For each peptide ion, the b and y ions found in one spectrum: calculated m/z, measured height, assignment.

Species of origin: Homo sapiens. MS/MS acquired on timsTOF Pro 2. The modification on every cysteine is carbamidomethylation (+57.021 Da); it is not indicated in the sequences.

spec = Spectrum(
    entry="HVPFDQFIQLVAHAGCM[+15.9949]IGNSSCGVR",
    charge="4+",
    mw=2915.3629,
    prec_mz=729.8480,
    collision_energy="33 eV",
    mzs=[481.256, 492.751, 556.780, 578.271, 596.283, 613.322, 665.304, 724.341, 761.321, 779.346, 802.423, 836.368, 846.374, 871.410, 902.916, 910.949, 949.452, 966.945, 984.466, 984.494, 1023.488, 1096.487, 1126.541, 1161.051, 1225.636],
    intensities=[34, 60, 12, 42, 42, 51, 40, 38, 50, 100, 68, 50, 46, 67, 43, 78, 35, 73, 34, 29, 29, 40, 48, 78, 21],
    ion=["b4", "b8^2", "b9^2", "y5", "b5", "b10^2", "y6", "b6", "y14^2", "y7", "b14^2", "y8", "y16^2", "b7", "y17^2", "b16^2", "y9", "y18^2", "b17^2", "b8", "y19^2", "y10", "b20^2", "y21^2", "b10"]
)

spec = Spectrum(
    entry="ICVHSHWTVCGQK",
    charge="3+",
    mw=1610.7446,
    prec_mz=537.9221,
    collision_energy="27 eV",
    mzs=[274.122, 332.193, 460.713, 492.223, 510.249, 511.237, 551.759, 591.292, 620.288, 640.787, 669.822, 692.340, 749.838, 878.419, 1015.478, 1102.510],
    intensities=[40, 39, 28, 45, 42, 56, 33, 41, 76, 56, 52, 25, 100, 23, 36, 18],
    ion=["b2", "y3", "b7^2", "y4", "b4", "b8^2", "y9^2", "y5", "y10^2", "b10^2", "y11^2", "y6", "y12^2", "y7", "y8", "y9"]
)

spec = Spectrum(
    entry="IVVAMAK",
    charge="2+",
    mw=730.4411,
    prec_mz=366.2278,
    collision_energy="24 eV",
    mzs=[218.150, 349.190, 420.228, 519.296, 618.364],
    intensities=[52, 35, 3, 100, 75],
    ion=["y2", "y3", "y4", "y5", "y6"]
)

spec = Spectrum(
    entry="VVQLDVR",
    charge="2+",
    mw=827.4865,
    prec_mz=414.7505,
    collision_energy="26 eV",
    mzs=[274.187, 389.214, 502.298, 630.357, 729.425],
    intensities=[66, 46, 48, 100, 69],
    ion=["y2", "y3", "y4", "y5", "y6"]
)

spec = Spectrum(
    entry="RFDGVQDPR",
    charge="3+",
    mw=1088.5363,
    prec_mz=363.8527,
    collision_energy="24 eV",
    mzs=[272.172, 304.177, 387.199, 419.204, 476.225, 515.257, 575.294, 614.326, 703.352, 818.379],
    intensities=[60, 42, 32, 100, 44, 27, 23, 31, 16, 31],
    ion=["y2", "b2", "y3", "b3", "b4", "y4", "b5", "y5", "b6", "b7"]
)

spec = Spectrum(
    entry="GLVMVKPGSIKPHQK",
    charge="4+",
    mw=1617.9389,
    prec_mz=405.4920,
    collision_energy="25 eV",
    mzs=[496.288, 560.335, 609.870, 675.390, 837.494, 894.516, 991.568],
    intensities=[100, 73, 81, 62, 48, 53, 40],
    ion=["y9^2", "y10^2", "y11^2", "y12^2", "y7", "y8", "y9"]
)

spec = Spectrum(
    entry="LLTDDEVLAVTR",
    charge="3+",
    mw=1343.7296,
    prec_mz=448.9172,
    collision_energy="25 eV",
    mzs=[375.235, 446.272, 559.356, 616.330, 687.320, 786.388],
    intensities=[65, 97, 100, 87, 59, 59],
    ion=["y3", "y4", "y5", "y11^2", "b6", "b7"]
)

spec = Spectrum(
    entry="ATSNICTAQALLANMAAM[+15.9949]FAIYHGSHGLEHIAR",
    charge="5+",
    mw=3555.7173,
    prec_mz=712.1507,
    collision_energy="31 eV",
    mzs=[374.167, 496.299, 607.313, 625.342, 647.282, 780.905, 854.439, 927.957, 947.425, 963.476, 1018.462, 1019.538, 1076.560, 1131.546, 1213.596, 1213.619, 1270.138],
    intensities=[76, 55, 100, 47, 64, 65, 89, 77, 89, 59, 35, 53, 39, 53, 74, 49, 33],
    ion=["b4", "y4", "y11^2", "y5", "b6", "y14^2", "y15^2", "y16^2", "b9", "y17^2", "b10", "y9", "y10", "b11", "y22^2", "y11", "y23^2"]
)

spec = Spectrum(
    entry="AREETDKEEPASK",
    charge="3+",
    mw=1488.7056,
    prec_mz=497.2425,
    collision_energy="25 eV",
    mzs=[234.145, 305.182, 394.711, 402.235, 486.231, 531.277, 544.746, 587.278, 593.273, 628.791, 660.320, 672.307, 702.305, 788.415, 830.400],
    intensities=[55, 34, 73, 36, 30, 31, 54, 38, 59, 88, 61, 100, 28, 52, 33],
    ion=["y2", "y3", "y7^2", "y4", "b4", "y5", "b9^2", "b5", "b10^2", "b11^2", "y6", "b12^2", "b6", "y7", "b7"]
)

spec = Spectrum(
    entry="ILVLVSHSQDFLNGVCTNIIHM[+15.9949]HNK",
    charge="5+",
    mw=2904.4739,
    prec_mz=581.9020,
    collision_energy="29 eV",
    mzs=[439.328, 454.742, 545.250, 642.303, 720.348, 733.904, 795.393, 908.477, 1092.605, 1123.568, 1239.673],
    intensities=[17, 52, 51, 75, 100, 77, 58, 21, 21, 36, 32],
    ion=["b4", "y7^2", "y4", "y10^2", "y12^2", "b13^2", "y6", "y7", "b10", "y9", "b11"]
)